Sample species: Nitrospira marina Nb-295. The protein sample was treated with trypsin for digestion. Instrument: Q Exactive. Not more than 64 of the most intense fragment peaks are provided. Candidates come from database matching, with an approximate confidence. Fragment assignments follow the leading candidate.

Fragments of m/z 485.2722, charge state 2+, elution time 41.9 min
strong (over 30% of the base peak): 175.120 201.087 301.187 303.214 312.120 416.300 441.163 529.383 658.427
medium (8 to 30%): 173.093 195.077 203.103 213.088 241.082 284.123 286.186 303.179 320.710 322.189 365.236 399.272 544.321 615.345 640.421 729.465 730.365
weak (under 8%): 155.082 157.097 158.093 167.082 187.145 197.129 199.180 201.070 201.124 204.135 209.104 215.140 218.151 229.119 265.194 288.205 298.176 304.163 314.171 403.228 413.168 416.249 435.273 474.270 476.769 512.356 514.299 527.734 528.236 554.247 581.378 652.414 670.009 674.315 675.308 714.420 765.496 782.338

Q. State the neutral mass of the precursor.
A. With 1.00728 as the proton mass, (m/z − 1.00728) × 2 = 968.530 Da.

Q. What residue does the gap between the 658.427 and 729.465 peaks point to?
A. Gap: 71.038 | Match: alanine (A) | Residue mass: 71.037

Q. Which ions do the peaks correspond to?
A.
* 158.09 = y1-NH3
* 173.09 = EA-CO internal
* 175.12 = y1
* 201.09 = EA internal
* 213.09 = a2
* 241.08 = b2
* 265.19 = y4^2
* 284.12 = a3
* 286.19 = y2-NH3
* 303.21 = y2
* 312.12 = b3
* 314.17 = AEI internal
* 320.71 = y5-H2O^2
* 365.24 = y6^2
* 399.27 = y3-NH3
* 413.17 = a4
* 416.30 = y3
* 441.16 = b4
* 512.36 = y4-NH3
* 529.38 = y4
* 554.25 = b5
* 640.42 = y5-H2O
* 658.43 = y5
* 729.47 = y6

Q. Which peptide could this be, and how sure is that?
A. (pyro)-QEAEIIKR (near certain, 99%)